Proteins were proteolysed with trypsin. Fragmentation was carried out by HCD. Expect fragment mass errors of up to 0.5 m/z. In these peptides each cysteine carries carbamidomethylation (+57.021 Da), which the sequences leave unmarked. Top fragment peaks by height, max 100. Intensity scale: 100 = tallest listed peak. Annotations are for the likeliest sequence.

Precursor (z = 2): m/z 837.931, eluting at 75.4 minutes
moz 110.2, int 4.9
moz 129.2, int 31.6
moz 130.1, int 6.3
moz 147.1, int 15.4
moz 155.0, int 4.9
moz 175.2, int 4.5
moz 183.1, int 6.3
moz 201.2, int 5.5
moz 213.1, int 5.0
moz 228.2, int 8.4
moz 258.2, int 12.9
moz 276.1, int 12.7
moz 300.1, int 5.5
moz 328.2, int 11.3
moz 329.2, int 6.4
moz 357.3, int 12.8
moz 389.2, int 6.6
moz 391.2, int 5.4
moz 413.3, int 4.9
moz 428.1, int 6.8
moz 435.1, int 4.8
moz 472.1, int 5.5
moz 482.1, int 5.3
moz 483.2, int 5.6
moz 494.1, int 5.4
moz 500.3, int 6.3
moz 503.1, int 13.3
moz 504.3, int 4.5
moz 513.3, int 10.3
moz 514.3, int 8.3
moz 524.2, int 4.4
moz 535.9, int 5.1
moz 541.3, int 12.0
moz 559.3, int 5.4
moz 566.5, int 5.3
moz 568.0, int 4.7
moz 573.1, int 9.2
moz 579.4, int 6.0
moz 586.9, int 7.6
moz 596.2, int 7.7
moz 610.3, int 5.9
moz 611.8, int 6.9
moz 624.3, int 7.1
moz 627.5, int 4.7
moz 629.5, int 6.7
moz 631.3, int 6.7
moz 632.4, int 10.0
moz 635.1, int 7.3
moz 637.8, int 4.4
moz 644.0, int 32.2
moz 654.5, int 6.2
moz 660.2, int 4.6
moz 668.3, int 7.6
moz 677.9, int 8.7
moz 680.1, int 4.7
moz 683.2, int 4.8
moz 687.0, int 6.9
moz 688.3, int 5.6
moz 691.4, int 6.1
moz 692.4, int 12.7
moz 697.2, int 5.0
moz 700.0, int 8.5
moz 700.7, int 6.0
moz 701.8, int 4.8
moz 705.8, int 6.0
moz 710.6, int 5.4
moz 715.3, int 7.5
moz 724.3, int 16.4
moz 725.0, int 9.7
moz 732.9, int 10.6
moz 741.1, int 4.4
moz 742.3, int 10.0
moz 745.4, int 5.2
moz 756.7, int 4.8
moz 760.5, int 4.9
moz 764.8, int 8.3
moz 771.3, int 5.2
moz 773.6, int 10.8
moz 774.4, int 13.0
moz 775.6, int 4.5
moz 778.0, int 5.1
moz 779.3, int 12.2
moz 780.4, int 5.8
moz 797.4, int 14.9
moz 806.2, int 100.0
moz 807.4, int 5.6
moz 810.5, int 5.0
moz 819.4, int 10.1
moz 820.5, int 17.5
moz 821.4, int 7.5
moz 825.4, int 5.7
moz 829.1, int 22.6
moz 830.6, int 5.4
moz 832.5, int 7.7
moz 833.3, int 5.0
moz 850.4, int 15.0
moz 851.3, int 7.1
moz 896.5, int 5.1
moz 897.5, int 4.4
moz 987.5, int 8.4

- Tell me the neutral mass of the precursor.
  1673.847 Da, calculated as (m/z − 1.00728) × 2.

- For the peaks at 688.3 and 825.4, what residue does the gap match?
  The separation is 137.1, consistent with histidine (H) at residue mass 137.1.

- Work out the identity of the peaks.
  147.1 = y1; 276.1 = y2; 389.2 = y3; 632.4 = y5; 779.3 = y6; 850.4 = y7; 987.5 = y8; 724.3 = y12^2+; 228.2 = b2; 357.3 = b3; 541.3 = b5; 688.3 = b6; 825.4 = b7; 896.5 = b8; 644.0 = b11^2+; 129.2 = y1-18; 258.2 = y2-18; 832.5 = y7-18; 513.3 = a5 or b9-18^2+; 829.1 = precursor-18^2+; 110.2 = H immonium; 780.4 = y6 isotope; 833.3 = y7-18 isotope; 851.3 = y7 isotope

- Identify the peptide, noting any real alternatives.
  KVEAIM[Oxidation]HAFENLEK
Match confidence: very strong, 99%

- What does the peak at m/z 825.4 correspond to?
  The identity of the m/z 825.4 peak is b7: the first 7 residues (KVEAIMH), charge 1+.